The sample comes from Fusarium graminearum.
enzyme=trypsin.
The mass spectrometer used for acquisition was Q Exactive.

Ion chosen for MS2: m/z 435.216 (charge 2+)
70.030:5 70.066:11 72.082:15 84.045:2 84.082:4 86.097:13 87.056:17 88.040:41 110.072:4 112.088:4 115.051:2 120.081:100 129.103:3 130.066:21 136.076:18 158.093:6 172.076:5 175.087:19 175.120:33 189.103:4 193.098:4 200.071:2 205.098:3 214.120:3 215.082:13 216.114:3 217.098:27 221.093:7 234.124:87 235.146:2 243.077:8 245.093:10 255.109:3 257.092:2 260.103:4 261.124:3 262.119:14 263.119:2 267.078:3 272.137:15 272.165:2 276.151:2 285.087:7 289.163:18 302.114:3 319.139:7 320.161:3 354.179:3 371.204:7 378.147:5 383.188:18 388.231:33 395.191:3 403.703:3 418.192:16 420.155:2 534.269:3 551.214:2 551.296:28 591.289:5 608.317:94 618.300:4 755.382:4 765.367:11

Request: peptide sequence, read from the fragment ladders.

The precursor, m/z 435.216 with charge state 2+, has neutral mass 868.417 Da.

With water plus a proton (19.018) as the starting point, the y ladder from the C-terminus reads:
y1 175.120: +156.102 = R
y2 289.163: +114.043 = N
y3 388.231: +99.068 = V
y4 551.296: +163.065 = Y
y5 608.317: +57.021 = G
y6 755.382: +147.065 = F
The whole peptide (MH+) lies 114.04 above the last y ion, matching N

b-ion ladder, read starting at the N-terminus, from a single proton (1.007):
b2 262.119: +261.112 = a gap consistent with F + N
b3 319.139: +57.020 = G

matched_peptide = NFGYVNR; calculated_mass = 868.419 Da.

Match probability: 0.99
Matched peaks:
175.120 y1
289.163 y2
388.231 y3
551.296 y4
276.151 y4++
608.317 y5
755.382 y6
262.119 b2
319.139 b3
158.093 y1-NH3
272.137 y2-NH3
371.204 y3-NH3
534.269 y4-NH3
591.289 y5-NH3
245.093 b2-NH3
302.114 b3-NH3
87.056 a1
234.124 a2
193.098 internal-GY-CO
205.098 internal-FG
214.120 internal-VN
221.093 internal-GY
320.161 internal-GYV
72.082 imm V
112.088 imm R-NH3
120.081 imm F
136.076 imm Y